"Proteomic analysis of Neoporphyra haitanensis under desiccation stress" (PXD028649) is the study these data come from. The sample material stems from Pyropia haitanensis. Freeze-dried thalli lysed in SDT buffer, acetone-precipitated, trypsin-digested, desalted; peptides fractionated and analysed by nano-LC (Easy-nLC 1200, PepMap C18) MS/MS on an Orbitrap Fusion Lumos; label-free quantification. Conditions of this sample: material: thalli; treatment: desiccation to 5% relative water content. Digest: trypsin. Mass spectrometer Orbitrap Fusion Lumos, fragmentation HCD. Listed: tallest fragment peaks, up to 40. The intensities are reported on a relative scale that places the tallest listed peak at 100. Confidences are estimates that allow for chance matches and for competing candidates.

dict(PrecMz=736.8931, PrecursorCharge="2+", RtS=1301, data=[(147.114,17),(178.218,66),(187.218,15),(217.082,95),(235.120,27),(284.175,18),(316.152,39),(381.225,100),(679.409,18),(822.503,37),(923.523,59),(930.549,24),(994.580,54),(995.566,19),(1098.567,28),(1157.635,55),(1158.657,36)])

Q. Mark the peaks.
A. y3+ at 381.225 | b2+ at 217.082 | y9+ at 923.523 | y11+ at 1157.635 | y10+ at 994.580 | b3+ at 316.152 | internal PH at 235.120 | y2+ at 284.175 | y1+ at 147.114

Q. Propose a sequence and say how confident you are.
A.
- SEVYATGATVLPHK (0.99)